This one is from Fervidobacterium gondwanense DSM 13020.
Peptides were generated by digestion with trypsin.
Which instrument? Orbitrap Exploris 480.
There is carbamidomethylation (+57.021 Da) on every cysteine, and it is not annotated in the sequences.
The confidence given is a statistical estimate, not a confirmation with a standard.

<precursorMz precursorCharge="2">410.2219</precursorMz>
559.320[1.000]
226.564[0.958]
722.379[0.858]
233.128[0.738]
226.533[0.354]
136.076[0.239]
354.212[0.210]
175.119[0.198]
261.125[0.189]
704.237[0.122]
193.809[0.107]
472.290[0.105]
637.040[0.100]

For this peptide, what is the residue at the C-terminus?
R, arginine.

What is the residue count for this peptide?
A total of 7 residues.

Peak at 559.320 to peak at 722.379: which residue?
The gap comes to 163.059. The residue that fits is tyrosine (Y), residue mass 163.063.

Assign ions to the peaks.
175.12 (y1 +R), 472.29 (y4 +TPV), 559.32 (y5 +S), 722.38 (y6 +Y), 261.13 (b2 +PY), 354.21 (y3-NH3), 233.13 (a2), 136.08 (Y immonium)

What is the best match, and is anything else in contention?
1) PYSTPVR 99%

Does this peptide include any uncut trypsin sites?
None present.